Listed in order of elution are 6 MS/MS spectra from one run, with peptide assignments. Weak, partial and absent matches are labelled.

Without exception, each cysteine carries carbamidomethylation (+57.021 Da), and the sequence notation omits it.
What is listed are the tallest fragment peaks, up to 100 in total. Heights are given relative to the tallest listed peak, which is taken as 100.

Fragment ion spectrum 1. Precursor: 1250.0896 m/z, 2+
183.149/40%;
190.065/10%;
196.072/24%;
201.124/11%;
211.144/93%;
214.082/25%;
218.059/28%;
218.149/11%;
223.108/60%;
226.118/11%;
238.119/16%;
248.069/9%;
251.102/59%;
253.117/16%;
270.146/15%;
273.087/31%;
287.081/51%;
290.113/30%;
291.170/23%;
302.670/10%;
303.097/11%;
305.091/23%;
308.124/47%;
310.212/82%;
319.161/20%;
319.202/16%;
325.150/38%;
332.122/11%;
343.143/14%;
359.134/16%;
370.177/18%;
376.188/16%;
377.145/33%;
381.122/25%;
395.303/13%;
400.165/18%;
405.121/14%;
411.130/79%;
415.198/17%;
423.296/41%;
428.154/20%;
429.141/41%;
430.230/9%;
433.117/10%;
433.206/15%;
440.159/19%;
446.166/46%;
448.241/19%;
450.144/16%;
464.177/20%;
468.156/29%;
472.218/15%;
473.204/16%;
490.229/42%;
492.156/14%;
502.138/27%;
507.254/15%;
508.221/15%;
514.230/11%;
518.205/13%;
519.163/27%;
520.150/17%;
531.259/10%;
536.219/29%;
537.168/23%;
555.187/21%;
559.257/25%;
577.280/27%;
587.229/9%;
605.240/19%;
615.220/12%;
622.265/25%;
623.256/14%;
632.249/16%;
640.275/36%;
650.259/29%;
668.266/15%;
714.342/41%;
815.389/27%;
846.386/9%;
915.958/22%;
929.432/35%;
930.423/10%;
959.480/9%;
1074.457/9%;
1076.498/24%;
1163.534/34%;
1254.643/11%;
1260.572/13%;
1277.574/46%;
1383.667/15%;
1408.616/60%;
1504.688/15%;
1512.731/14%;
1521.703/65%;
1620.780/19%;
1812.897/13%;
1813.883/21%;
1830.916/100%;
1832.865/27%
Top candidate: SYGCSIPLVLMNSFNTHEETAK isolated at M+1 (0.99)
Theoretical neutral mass: 2497.1617 Da; Neutral mass: 2498.165 Da (M+1 peak); Residues the ladder does not order: S1-Y2, P7-L8, E19-T20, A21-K22
Marked peaks: 1830.916 y16, 310.212 int. PLV, 1521.703 y13, 1408.616 y12, 223.108 a2, 251.102 b2, 287.081 int. GCS-H2O, 308.124 b3, 1277.574 y11, 423.296 int. IPLV, 714.342 y6, 640.275 a6, 929.432 y8, 1163.534 y10, 290.113 b3-H2O, 650.259 b6-H2O, 468.156 b4, 815.389 y7, 577.280 y5, 381.122 int. YGC, 1076.498 y9, 305.091 int. GCS, 915.958 y16^2+, 1813.883 y16-NH3, 555.187 b5, 448.241 y4, 440.159 a4, 1620.780 y14, 450.144 b4-H2O, 1504.688 y13-NH3, 668.266 b6, 1812.897 y16-H2O, 201.124 y2-NH3, 218.149 y2, 430.230 y4-H2O

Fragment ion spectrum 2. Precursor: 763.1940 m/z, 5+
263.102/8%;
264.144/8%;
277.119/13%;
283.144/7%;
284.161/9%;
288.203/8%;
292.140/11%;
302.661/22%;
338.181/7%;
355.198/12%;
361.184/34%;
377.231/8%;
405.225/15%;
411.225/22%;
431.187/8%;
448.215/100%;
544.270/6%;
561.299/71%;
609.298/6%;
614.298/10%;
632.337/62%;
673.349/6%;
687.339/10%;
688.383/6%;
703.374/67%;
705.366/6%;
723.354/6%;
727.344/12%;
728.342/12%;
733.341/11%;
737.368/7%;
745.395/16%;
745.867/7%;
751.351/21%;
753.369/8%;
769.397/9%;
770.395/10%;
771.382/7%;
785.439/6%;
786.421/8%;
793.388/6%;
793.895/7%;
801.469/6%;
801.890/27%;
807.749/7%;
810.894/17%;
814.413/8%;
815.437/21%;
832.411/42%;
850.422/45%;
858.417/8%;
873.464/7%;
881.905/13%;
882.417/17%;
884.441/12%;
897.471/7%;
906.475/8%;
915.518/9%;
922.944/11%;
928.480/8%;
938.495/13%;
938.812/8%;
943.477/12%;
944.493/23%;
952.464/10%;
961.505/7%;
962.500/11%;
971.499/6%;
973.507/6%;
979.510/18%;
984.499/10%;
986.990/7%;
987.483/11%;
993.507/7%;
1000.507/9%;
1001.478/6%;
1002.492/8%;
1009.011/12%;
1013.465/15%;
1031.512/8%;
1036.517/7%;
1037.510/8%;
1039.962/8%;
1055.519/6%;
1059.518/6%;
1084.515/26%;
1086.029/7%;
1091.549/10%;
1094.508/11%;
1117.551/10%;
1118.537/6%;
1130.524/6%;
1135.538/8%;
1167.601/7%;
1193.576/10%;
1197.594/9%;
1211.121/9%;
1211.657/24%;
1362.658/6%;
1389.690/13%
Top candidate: ELSFHHVPSTPEKMPSVIPGHLPVVDFEAALSGER isolated at M+2 (0.99)
Theoretical neutral mass: 3808.9247 Da; Neutral mass: 3810.934 Da (M+2 peak); Residues the ladder does not order: E1-H5, P8-T10, P11-M14, P15-V17, G20-L22, P23-V24, G33-R35
Marked peaks: 448.215 y4, 561.299 y5, 703.374 y7, 632.337 y6, 850.422 b7, 832.411 y8, 361.184 y3, 801.890 b14-H2O^2+, 944.493 b26^3+, 411.225 int. PVVD, 751.351 b6, 810.894 b14^2+, 405.225 int. IPGH, 277.119 int. FE, 1389.690 y13, 1009.011 b18^2+, 355.198 int. PEK, 943.477 b17-H2O^2+, 1094.508 y10, 292.140 int. PGH, 733.341 b6-H2O, 687.339 int. PVVDFE, 952.464 b17^2+, 614.298 b5, 1193.576 y11, 1117.551 b10-H2O, 284.161 int. VPS, 1211.121 b22^2+, 1000.507 b18-NH3^2+, 814.413 y8-H2O, 263.102 int. DF, 431.187 y4-NH3, 1135.538 b10, 807.749 b22^3+, 897.471 y17^2+, 1036.517 b28^3+, 993.507 b27^3+, 544.270 y5-NH3, 723.354 a6, 705.366 b19^3+

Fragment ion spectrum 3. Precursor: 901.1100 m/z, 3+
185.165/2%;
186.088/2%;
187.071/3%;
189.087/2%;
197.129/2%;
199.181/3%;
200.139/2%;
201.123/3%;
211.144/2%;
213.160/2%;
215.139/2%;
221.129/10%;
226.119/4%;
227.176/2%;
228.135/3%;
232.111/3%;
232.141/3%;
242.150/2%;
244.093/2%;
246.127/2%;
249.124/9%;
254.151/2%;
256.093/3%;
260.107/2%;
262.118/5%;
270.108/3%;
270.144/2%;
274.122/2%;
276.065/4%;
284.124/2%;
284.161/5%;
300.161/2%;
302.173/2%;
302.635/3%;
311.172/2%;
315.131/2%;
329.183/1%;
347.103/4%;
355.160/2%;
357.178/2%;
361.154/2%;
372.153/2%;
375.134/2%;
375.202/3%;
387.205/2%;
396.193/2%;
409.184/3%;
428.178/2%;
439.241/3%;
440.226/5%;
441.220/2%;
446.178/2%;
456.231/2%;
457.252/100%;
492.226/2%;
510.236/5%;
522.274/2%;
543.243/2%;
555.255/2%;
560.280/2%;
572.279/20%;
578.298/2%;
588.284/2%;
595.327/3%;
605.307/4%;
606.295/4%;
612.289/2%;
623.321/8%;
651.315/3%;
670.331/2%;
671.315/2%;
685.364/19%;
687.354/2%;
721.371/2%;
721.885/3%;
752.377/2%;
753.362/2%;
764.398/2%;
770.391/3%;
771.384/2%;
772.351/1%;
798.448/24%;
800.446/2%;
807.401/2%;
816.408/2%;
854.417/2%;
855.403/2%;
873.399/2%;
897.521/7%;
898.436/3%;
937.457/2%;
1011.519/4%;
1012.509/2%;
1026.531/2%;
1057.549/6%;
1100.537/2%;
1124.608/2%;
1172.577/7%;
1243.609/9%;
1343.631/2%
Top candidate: TFFNIFTTGAGEGIADCVILDPQGR isolated at M+2 (0.99)
Theoretical neutral mass: 2698.3061 Da; Neutral mass: 2700.308 Da (M+2 peak); Residues the ladder does not order: T1-F2, T7-A10, G11-G13, P22-Q23, G24-R25
Marked peaks: 457.252 y4, 798.448 y7, 572.279 y5, 685.364 y6, 221.129 a2, 249.124 b2, 1243.609 y11, 623.321 b5, 897.521 y8, 1172.577 y10, 1057.549 y9, 510.236 b4, 440.226 y4-NH3, 262.118 int. FN, 226.119 int. PQ, 276.065 int. DC, 347.103 int. ADC, 606.295 b5-NH3, 605.307 b5-H2O, 232.141 y2, 199.181 int. IL-CO, 187.071 int. GE, 595.327 a5, 770.391 b6, 375.202 int. FNI, 232.111 int. CV-CO, 439.241 y4-H2O, 409.184 int. FFN, 228.135 int. NI, 396.193 b3, 1100.537 b10, 200.139 int. NI-CO, 244.093 int. GEG, 227.176 int. IL, 186.088 int. QG, 854.417 b7-NH3, 260.107 int. CV, 1343.631 b13, 357.178 int. GEGI, 242.150 int. GIA, 213.160 int. VI, 315.131 int. GAGE, 753.362 b6-NH3, 555.255 y5-NH3, 752.377 b6-H2O, 492.226 b4-H2O, 522.274 int. FFNI, 375.134 int. DCV, 185.165 int. VI-CO

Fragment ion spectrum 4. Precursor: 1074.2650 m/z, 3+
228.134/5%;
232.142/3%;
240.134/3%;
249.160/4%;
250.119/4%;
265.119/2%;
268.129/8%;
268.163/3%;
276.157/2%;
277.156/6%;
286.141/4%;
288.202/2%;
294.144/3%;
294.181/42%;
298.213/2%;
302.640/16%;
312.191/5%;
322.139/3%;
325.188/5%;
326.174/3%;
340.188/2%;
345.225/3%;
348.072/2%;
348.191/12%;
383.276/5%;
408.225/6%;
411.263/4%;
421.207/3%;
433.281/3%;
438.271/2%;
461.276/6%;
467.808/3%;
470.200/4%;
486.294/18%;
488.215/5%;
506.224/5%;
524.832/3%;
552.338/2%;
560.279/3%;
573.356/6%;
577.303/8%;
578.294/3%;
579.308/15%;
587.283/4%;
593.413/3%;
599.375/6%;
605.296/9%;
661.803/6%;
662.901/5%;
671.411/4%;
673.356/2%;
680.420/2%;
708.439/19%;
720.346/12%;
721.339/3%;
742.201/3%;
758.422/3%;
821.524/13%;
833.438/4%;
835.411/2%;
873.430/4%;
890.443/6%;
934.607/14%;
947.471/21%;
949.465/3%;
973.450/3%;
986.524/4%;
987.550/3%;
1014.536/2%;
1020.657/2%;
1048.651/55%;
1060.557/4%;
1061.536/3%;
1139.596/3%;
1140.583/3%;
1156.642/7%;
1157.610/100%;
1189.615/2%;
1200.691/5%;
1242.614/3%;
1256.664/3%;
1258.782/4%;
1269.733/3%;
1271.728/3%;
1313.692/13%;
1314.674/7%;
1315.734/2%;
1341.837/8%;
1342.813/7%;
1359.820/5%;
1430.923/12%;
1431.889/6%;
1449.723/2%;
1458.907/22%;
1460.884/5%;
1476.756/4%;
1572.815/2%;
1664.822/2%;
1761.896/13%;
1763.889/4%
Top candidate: RLLPIDILNPLTVPSTYGVPLGGIGCGTIGR isolated at M+1 (0.99)
Theoretical neutral mass: 3218.7849 Da; Neutral mass: 3219.773 Da (M+1 peak); Residues the ladder does not order: R1-L3, P4-I5, P14-T16, G18-V19, G25-T28, G30-R31
Marked peaks: 1157.610 y12, 1048.651 b9, 294.181 int. PLT-H2O, 1458.907 b13, 947.471 y10, 708.439 b6, 579.308 y12^2+, 934.607 b8, 1313.692 y14, 821.524 b7, 1761.896 y18, 720.346 y7, 605.296 int. PSTYGV, 1341.837 b12-H2O, 268.129 int. PST-H2O, 1342.813 b12-NH3, 573.356 b10^2+, 890.443 y9, 228.134 int. LN, 312.191 int. PLT, 325.188 int. LNP, 383.276 b3, 506.224 int. PSTYG, 1359.820 b12, 1060.557 y11, 873.430 y9-NH3, 411.263 b7^2+, 671.411 b12-H2O^2+, 1258.782 b11, 833.438 y8, 286.141 int. PST, 1476.756 y15, 1139.596 y12-H2O, 232.142 y2, 421.207 int. TYGV, 1140.583 y12-NH3, 467.808 b8^2+, 524.832 b9^2+, 345.225 y3, 268.163 int. PLG, 322.139 int. TYG, 593.413 b5, 1020.657 a9, 680.420 b12^2+, 438.271 int. ILNP, 288.202 b5-H2O^2+, 265.119 int. TY, 552.338 int. PIDIL

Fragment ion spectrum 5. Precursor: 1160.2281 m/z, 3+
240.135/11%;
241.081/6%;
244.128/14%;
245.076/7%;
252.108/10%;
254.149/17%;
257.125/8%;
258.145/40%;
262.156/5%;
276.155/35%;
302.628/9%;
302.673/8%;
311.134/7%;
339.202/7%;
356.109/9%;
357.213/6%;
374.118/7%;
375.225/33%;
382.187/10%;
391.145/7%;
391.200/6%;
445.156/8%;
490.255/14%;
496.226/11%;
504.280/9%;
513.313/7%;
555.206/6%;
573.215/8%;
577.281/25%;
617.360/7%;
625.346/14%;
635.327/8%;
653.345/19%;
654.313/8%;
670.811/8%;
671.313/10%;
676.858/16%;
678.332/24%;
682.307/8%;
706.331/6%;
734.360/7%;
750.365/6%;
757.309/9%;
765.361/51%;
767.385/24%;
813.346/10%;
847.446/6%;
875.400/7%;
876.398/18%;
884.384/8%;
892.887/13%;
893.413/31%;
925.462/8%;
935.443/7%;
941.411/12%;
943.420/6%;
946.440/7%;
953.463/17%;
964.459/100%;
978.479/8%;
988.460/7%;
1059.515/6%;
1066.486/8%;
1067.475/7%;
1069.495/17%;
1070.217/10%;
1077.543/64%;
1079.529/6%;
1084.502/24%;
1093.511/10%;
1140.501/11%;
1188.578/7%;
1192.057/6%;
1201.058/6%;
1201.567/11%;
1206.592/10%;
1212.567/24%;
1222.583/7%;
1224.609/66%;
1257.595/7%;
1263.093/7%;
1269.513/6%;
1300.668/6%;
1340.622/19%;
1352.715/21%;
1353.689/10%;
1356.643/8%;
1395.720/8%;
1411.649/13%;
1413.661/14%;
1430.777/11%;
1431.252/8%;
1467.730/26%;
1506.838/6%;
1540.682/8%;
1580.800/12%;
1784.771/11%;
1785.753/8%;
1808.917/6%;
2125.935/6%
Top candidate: LSAPFHNWMQQAEEDLLDKFIAQSTSDVEK isolated at M+1 (0.99)
Theoretical neutral mass: 3476.6558 Da; Neutral mass: 3477.662 Da (M+1 peak); Residues the ladder does not order: L1-H6, E29-K30
Marked peaks: 964.459 y9, 1224.609 y11, 1077.543 y10, 765.361 y7, 258.145 y2-H2O, 276.155 y2, 375.225 y3, 893.413 y8, 1467.730 y13, 577.281 y5, 678.332 y6, 1212.567 b10, 1084.502 b9, 767.385 b7, 1352.715 y12, 653.345 b6, 1340.622 b11, 876.398 y8-NH3, 953.463 b8, 254.149 b3-H2O, 676.858 y12^2+, 244.128 int. DK, 490.255 y4, 625.346 a6, 1411.649 b12, 892.887 b15^2+, 1580.800 y14, 1784.771 b15, 496.226 int. PFHN, 1201.567 b20^2+ M+1, 382.187 int. PFH, 671.313 b11^2+ M+1, 1206.592 y11-H2O, 813.346 int. PFHNWM, 252.108 int. HN, 356.109 int. EED-H2O, 504.280 int. LDKF, 682.307 int. PFHNW, 1066.486 b9-H2O, 884.384 b15-NH3^2+, 445.156 int. AEED, 635.327 b6-H2O, 1540.682 b13, 257.125 int. QQ, 670.811 b11^2+, 925.462 a8, 391.145 int. STSD, 374.118 int. EED, 245.076 int. ED, 1257.595 b21^2+, 1263.093 y22^2+, 935.443 b8-H2O, 875.400 y8-H2O, 946.440 y9-H2O, 734.360 y13^2+, 1188.578 y21-H2O^2+, 1067.475 b9-NH3, 847.446 y15^2+, 706.331 b12^2+, 1059.515 y10-H2O, 1201.058 b20^2+, 750.365 b7-NH3, 391.200 int. DKF, 1808.917 y16, 1192.057 b20-H2O^2+, 357.213 y3-H2O, 2125.935 b18

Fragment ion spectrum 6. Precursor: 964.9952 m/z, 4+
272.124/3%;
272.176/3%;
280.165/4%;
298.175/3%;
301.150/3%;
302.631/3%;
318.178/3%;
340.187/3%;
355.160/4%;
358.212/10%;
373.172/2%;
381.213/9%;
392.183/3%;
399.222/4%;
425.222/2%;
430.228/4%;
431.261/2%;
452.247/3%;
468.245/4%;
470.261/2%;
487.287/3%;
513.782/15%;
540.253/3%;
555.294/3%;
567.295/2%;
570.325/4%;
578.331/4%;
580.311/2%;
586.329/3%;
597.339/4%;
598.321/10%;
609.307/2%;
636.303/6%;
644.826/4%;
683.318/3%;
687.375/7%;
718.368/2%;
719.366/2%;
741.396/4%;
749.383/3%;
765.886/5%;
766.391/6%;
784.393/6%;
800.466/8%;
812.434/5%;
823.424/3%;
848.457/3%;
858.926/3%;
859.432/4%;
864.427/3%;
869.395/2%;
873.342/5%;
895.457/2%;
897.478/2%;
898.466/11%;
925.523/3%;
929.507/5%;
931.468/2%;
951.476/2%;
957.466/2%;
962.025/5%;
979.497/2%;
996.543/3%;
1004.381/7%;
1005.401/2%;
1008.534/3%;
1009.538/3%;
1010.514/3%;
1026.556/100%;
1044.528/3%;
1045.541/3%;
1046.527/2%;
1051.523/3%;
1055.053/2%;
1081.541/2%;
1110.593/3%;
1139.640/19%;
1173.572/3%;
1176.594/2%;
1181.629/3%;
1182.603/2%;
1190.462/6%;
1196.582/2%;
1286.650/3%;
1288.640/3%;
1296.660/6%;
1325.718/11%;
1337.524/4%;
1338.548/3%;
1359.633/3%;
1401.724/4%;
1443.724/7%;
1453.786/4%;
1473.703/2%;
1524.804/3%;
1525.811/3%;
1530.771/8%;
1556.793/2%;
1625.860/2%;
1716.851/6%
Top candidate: NTPFLYDLVMTHALEWPSLTAQWLPEITRPEGK isolated at M+3 (0.75) or N(+0.98)TPFLYDLVMTHALEWPSLTAQWLPEITRPEGK isolated at M+2 (0.15)
Neutral mass: 3855.952 Da (M+3 peak)
Marked peaks for the first candidate: 1026.556 y9, 1139.640 y10, 513.782 y9^2+, 1325.718 y11, 598.321 int. PSLTAQ, 358.212 int. PFL, 800.466 y7, 687.375 y6, 636.303 int. PFLYD, 929.507 y8, 962.025 y17^2+, 1453.786 y12, 430.228 y4, 280.165 int. PSL-H2O, 570.325 y10^2+, 399.222 int. PSLT, 597.339 int. PEITR, 1045.541 b9-H2O, 586.329 y5, 1009.538 y9-NH3, 749.383 int. PFLYDL, 1525.811 y13 M+1, 864.427 b15-H2O^2+, 298.175 int. PSL, 1008.534 y9-H2O, 555.294 b5-H2O, 301.150 int. TAQ, 392.183 int. LYD, 340.187 int. LPE, 1524.804 y13, 957.466 b16-H2O^2+, 1055.053 y18^2+, 1625.860 y14, 470.261 int. PSLTA, 580.311 y15^3+, 1046.527 b9-NH3

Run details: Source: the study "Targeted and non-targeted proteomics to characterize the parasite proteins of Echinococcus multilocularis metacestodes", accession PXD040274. The biological material was derived from Echinococcus multilocularis. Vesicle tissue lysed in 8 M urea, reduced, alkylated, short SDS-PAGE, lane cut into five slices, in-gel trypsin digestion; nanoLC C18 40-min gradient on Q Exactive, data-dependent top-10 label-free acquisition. The sample: material: metacestode vesicle tissue; method: nanoLC C18, Q Exactive, data-dependent label-free. Digestion enzyme: trypsin. The data were collected using HCD fragmentation.